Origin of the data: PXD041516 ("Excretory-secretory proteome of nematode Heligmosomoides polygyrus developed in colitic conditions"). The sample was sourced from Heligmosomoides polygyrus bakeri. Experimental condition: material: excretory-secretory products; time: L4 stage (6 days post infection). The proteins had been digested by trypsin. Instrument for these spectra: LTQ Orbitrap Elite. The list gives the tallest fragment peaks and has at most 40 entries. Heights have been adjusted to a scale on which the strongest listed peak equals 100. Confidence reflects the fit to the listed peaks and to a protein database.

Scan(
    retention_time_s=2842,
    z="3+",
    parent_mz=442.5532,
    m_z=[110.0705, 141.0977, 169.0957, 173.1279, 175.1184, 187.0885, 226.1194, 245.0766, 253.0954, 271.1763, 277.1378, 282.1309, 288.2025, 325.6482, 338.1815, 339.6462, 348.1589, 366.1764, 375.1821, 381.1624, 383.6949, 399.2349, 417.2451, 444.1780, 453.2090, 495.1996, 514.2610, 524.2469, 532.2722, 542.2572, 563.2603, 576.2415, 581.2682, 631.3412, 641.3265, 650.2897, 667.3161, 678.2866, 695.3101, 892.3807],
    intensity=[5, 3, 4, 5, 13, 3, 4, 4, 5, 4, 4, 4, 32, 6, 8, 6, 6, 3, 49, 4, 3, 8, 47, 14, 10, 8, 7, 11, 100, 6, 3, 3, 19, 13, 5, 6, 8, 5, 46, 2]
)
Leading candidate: SLHDAGNVDELR (0.99)
Mods: none | Molecular formula: C54H88N18O21 | Monoisotopic mass: 1324.6371 Da | Precursor error: +0.5 ppm | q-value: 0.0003 | Organism: Heligmosomoides polygyrus
Fragment annotation: 175.12 = y1, 288.20 = y2, 417.25 = y3, 532.27 = y4, 631.34 = y5, 338.18 = b3, 453.21 = b4, 524.25 = b5, 581.27 = b6, 695.31 = b7, 348.16 = b7²⁺, 271.18 = y2-NH3, 399.23 = y3-H2O, 514.26 = y4-H2O, 282.13 = b6-H2O²⁺, 678.29 = b7-NH3, 339.65 = b7-NH3²⁺, 892.38 = b9-NH3, 173.13 = a2, 667.32 = a7, 245.08 = DE internal, 253.10 = HD internal, 366.18 = LHD internal, 110.07 = Imm-H